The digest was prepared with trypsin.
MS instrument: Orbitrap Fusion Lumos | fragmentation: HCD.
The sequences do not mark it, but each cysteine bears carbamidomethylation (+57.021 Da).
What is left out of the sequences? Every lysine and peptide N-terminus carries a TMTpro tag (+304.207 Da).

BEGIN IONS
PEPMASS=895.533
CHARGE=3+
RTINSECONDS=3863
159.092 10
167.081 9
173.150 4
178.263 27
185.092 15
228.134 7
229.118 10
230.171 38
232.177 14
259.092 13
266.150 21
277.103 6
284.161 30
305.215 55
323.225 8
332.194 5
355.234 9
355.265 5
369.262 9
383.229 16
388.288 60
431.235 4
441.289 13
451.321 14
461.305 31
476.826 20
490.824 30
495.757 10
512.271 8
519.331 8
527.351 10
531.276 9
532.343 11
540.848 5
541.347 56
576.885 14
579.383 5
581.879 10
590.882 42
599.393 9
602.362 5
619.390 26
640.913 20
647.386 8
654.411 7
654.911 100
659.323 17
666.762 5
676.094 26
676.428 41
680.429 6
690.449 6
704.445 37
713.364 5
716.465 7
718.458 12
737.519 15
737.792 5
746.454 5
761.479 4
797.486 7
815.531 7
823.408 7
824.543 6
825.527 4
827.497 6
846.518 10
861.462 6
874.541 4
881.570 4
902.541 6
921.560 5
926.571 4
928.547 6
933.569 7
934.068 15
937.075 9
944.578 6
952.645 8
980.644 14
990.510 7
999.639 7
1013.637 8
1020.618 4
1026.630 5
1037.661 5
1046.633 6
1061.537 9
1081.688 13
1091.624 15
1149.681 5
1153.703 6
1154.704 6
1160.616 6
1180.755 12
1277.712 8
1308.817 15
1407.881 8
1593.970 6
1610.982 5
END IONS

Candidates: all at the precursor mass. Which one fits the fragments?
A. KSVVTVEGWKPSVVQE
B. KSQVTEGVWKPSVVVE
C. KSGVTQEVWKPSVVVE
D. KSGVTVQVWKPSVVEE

D: KSGVTVQVWKPSVVEE.

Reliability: 99%
Ions assigned:
mz,ion
277.10,y(2)
659.32,y(6)
1091.62,y(7)
1277.71,y(8)
737.52,b(1)
369.26,b(1)²⁺
824.54,b(2)
881.57,b(3)
441.29,b(3)²⁺
980.64,b(4)
490.82,b(4)²⁺
1081.69,b(5)
541.35,b(5)²⁺
1180.76,b(6)
590.88,b(6)²⁺
1308.82,b(7)
654.91,b(7)²⁺
1407.88,b(8)
704.45,b(8)²⁺
1593.97,b(9)
797.49,b(9)²⁺
1013.64,b(10)²⁺
259.09,y(2)-H2O
532.34,b(5)-H2O²⁺
581.88,b(6)-H2O²⁺
952.65,a(4)
266.15,int(PSV-H2O)
284.16,int(PSV)
383.23,int(PSVV)
512.27,int(PSVVE)
716.47,int(KPSV)
718.46,int(VWK)
846.52,int(QVWK)
159.09,W immonium
305.22,cleaved tag